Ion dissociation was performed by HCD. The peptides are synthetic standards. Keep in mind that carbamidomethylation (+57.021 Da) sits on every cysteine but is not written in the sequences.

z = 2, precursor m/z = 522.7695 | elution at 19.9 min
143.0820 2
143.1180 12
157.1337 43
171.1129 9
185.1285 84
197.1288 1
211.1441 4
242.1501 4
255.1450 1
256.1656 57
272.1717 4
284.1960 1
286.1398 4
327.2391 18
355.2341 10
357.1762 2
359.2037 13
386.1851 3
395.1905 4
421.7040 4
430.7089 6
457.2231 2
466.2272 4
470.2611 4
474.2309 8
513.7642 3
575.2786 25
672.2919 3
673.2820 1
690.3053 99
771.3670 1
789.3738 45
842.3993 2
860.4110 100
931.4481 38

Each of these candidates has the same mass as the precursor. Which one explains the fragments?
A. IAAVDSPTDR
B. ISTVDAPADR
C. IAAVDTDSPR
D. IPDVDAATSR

C, i.e. IAAVDTDSPR. b and y ions matched: 12 for A, 2 for B, 15 for C and 3 for D.

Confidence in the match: 99%
Peak identities:
143.0820 AA internal
143.1180 AV-CO internal
157.1337 a(2)
171.1129 AV internal
185.1285 b(2)
242.1501 AAV internal
255.1450 y(2)-NH3
256.1656 b(3)
272.1717 y(2)
286.1398 AVD internal
327.2391 a(4)
355.2341 b(4)
357.1762 AAVD internal
359.2037 y(3)
386.1851 y(7)-H2O(2+)
395.1905 y(7)(2+)
421.7040 y(8)-H2O(2+)
430.7089 y(8)(2+)
457.2231 y(9)-H2O(2+)
466.2272 y(9)(2+)
470.2611 b(5)
474.2309 y(4)
513.7642 precursor-H2O(2+)
575.2786 y(5)
672.2919 y(6)-H2O
673.2820 y(6)-NH3
690.3053 y(6)
771.3670 y(7)-H2O
789.3738 y(7)
842.3993 y(8)-H2O
860.4110 y(8)
931.4481 y(9)